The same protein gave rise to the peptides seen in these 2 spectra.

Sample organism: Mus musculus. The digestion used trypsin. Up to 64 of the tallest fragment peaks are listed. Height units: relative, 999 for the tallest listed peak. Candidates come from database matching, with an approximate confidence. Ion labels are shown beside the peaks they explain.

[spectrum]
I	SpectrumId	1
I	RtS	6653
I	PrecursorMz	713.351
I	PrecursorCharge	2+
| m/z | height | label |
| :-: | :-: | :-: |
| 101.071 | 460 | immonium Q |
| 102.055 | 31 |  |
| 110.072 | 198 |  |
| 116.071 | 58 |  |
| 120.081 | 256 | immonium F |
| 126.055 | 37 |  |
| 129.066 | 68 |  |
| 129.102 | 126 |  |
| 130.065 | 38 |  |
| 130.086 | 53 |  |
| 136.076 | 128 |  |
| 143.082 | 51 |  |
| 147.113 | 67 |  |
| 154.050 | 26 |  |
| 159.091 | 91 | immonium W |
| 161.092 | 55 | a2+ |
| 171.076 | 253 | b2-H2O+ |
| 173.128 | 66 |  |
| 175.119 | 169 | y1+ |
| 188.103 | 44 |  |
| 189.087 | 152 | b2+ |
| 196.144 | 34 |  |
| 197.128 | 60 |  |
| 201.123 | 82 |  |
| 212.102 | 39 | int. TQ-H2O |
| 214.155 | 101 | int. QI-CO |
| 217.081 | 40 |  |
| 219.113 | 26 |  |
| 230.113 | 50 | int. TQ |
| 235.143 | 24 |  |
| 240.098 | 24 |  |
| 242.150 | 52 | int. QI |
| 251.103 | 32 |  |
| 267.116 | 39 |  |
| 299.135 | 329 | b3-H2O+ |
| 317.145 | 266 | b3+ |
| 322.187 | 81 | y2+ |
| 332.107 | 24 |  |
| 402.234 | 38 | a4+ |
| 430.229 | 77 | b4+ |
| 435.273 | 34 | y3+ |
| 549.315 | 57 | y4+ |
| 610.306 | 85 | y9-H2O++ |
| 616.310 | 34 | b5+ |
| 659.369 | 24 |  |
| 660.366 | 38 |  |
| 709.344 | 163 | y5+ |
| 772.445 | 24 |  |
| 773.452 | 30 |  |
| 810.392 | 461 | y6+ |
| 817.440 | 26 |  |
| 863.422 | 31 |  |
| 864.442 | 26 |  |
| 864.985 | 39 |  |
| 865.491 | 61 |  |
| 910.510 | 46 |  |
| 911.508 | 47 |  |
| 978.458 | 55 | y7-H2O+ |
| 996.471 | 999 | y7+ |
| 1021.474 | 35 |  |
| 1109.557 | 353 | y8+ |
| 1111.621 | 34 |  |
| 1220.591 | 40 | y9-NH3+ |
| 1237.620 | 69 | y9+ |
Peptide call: STQIWTC[Carbamidomethyl]NLFR
Confidence: 0.99

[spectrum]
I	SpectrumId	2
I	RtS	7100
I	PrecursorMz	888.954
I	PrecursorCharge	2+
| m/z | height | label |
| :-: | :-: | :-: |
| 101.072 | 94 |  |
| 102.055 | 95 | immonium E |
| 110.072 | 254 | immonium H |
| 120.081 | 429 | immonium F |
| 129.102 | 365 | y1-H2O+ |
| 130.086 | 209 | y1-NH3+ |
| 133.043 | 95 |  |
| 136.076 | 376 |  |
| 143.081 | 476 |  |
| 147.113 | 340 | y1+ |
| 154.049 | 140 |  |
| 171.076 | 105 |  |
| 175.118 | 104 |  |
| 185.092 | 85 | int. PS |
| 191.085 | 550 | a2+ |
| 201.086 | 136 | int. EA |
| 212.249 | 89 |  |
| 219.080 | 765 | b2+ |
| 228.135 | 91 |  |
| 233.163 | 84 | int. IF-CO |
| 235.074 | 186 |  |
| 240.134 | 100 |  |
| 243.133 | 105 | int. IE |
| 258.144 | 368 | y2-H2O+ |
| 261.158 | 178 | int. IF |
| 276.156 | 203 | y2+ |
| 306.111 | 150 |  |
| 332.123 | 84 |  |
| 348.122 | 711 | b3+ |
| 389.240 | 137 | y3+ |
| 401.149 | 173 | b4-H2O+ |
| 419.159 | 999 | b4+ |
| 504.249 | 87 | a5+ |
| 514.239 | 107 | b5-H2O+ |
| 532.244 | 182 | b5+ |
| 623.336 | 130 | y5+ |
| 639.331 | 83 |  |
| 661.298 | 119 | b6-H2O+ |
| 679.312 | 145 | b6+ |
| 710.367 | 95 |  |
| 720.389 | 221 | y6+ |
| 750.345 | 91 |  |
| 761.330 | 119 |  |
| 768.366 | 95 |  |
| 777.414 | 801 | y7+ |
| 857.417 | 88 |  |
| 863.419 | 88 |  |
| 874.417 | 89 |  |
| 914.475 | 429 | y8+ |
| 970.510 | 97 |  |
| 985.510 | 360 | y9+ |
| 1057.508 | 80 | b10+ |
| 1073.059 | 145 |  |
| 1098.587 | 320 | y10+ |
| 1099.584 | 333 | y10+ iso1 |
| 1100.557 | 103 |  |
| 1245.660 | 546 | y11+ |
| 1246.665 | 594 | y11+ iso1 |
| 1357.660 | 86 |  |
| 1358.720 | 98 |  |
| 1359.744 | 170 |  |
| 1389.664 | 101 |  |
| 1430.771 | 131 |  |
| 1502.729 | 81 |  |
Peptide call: SMEAIFLAHGPSFIEK
Confidence: 0.99

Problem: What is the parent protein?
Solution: Ectonucleotide pyrophosphatase/phosphodiesterase family member 3 (Enpp3, Q6DYE8).

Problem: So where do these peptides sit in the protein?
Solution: STQIWTCNLFR (92-102), SMEAIFLAHGPSFIEK (490-505).

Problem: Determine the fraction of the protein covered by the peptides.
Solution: Of 874 residues, they cover 27 (3%).